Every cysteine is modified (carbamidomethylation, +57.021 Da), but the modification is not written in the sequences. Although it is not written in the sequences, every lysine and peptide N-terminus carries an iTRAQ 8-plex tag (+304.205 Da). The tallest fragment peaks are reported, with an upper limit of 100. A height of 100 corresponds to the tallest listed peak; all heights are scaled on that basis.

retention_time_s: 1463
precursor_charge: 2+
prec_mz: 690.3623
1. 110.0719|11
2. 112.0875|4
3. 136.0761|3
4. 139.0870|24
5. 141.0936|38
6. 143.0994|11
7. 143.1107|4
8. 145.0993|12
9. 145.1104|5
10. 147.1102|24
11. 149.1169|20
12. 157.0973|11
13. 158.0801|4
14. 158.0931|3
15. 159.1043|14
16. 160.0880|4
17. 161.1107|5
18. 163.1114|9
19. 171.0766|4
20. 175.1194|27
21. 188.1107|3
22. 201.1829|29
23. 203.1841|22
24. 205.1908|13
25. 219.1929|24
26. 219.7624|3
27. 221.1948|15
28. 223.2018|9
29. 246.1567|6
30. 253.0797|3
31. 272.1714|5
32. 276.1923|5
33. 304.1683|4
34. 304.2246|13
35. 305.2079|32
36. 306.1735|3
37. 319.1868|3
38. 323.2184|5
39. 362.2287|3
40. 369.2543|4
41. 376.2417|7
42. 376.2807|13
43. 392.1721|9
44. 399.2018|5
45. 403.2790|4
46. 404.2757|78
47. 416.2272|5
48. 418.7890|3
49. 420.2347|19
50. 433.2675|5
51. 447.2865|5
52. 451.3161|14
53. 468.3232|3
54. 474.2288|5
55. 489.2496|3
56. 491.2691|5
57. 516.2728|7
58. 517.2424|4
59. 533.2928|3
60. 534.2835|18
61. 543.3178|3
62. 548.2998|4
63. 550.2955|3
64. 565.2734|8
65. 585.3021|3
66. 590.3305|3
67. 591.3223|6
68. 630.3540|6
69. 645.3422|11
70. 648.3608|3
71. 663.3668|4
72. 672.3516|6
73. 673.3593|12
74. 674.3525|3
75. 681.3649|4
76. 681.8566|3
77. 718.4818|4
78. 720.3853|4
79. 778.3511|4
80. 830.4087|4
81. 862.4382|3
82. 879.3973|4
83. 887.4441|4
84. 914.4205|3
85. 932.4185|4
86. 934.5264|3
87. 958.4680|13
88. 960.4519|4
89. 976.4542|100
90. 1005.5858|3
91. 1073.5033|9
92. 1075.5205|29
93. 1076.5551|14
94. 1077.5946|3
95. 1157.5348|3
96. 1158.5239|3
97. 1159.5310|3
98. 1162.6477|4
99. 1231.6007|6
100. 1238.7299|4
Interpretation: VPTGTVECGR, 99%
Formula: C50[13C]7H98N17[15N]O19S | Calculated monoisotopic mass: 1378.7182 Da | Precursor error: -5.9 ppm | Explained intensity: 16% | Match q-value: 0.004 | Protein's organism: Penaeus vannamei | Cleavage: one end was not made by the enzyme
Peak assignments: y1 = 175.1194, y3 = 392.1721, y7 = 778.3511, y8 = 879.3973, y9 = 976.4542, y1-NH3 = 158.0931, p-H2O²⁺ = 681.3649, p-NH3²⁺ = 681.8566, imm(R-NH3) = 112.0875

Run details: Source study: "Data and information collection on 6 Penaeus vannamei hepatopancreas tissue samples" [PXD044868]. The sample is from Penaeus vannamei. Shrimp (Penaeus vannamei) were injected with dsRNA against interferon regulatory factor (PvIRF) or control EGFP dsRNA, then infected with white spot syndrome virus 12 h later. Hepatopancreas was collected 12 h after infection, pooled into three subgroups per group, and profiled by iTRAQ quantitative proteomics. Experimental condition: material: hepatopancreas; treatment: white spot syndrome virus infection; time: 12 h post infection. Digestion: trypsin. Spectra were acquired on Q Exactive HF.